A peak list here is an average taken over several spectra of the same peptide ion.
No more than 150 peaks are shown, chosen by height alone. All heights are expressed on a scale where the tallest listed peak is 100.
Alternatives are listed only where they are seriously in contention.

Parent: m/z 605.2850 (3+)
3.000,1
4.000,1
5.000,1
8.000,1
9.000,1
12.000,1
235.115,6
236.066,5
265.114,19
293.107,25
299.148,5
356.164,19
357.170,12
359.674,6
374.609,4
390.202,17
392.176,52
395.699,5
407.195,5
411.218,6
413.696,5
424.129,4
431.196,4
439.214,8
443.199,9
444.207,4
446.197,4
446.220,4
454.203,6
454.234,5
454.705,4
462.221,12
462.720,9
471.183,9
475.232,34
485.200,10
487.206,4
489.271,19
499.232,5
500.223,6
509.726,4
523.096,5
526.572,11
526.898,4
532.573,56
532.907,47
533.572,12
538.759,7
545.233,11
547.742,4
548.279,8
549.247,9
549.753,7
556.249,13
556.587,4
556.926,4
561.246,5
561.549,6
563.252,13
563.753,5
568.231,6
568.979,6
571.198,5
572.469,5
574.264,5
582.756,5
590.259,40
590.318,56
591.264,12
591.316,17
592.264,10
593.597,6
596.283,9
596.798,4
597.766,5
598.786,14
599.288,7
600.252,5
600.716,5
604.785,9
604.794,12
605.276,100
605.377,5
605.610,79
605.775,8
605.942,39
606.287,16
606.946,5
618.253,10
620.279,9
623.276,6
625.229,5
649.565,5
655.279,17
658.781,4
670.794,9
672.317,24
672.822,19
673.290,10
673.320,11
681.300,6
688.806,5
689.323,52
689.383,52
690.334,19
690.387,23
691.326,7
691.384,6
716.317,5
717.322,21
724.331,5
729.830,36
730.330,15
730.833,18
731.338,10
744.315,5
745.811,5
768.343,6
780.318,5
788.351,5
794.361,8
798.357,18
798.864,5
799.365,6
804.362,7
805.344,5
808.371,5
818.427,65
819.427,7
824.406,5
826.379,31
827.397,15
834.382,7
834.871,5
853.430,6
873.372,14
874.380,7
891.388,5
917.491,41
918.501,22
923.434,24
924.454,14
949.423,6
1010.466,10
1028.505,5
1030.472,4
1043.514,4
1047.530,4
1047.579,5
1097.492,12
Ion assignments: 475.232 = y3 +HYR, 590.259 = y4 +D, 689.323 = y5 +V, 826.379 = y6 +H, 413.696 = y6^2, 923.434 = y7 +P, 462.221 = y7^2, 1010.466 = y8 +S, 1097.492 = y9 +S, 549.247 = y9^2, 598.786 = y10^2 +V, 672.317 = y11^2 +F, 729.830 = y12^2 +D, 798.357 = y13^2 +H, 532.573 = y13^3, 556.249 = y14^3 +A, 356.164 = b3 +FAH, 471.183 = b4 +D, 618.253 = b5 +F, 717.322 = b6 +V, 804.362 = b7 +S, 891.388 = b8 +S, 446.197 = b8^2, 563.252 = b10^2 +PH, 808.371 = y6-H2O, 600.252 = b5-H2O, 873.372 = b8-H2O, 443.199 = a4, 605.276 = parent^3, 444.207 = a4 13C, 462.720 = y7^2 13C, 532.907 = y13^3 13C, 549.753 = y9^2 13C, 556.587 = y14^3 13C, 556.926 = y14^3 13C2, 563.753 = b10^2 13C, 591.264 = y4 13C, 599.288 = y10^2 13C, 605.610 = parent^3 13C, 605.942 = parent^3 13C2, 606.287 = parent^3 13C3, 672.822 = y11^2 13C, 673.320 = y11^2 13C2, 690.334 = y5 13C, 691.326 = y5 13C2, 730.330 = y12^2 13C, 730.833 = y12^2 13C2, 731.338 = y12^2 13C3, 798.864 = y13^2 13C, 799.365 = y13^2 13C2, 874.380 = b8-H2O 13C
Candidate sequences:
1) FAHDFVSSPHVDHYR (prob. 0.99)
Mods: none; Chemical formula: C83H112N24O23; Cleavages seen: 12 of 14; Order taken from the database: H13-R15

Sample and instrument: Organism(s): Zea mays. Method used for fragmentation: CID.